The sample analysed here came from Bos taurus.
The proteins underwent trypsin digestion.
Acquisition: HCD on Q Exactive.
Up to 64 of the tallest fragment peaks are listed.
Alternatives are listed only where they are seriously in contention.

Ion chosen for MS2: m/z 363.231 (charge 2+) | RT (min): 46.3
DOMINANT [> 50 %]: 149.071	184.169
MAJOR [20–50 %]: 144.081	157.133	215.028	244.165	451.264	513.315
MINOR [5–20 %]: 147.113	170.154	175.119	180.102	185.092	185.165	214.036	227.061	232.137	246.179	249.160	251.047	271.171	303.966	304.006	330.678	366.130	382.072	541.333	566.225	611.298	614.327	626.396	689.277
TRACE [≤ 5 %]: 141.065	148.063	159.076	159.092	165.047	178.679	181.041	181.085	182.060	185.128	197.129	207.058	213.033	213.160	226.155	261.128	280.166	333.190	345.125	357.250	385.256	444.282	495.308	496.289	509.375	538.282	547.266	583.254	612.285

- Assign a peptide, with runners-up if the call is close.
  ALPSIPK [almost certain, 98%]

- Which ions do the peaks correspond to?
  147.113  y1
157.133  a2
185.128  b2
226.155  y2-H2O
244.165  y2
271.171  y5^2+
357.250  y3
444.282  y4
541.333  y5

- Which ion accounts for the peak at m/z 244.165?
  Ion y2 is the peak at m/z 244.165: the last 2 residues (PK), charge 1+.

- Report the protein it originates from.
  Focal adhesion kinase 1 (PTK2, F1MS29), residues 369 to 375.

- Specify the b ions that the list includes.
  b2.

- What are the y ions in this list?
  y1, y2, y3, y4 and y5.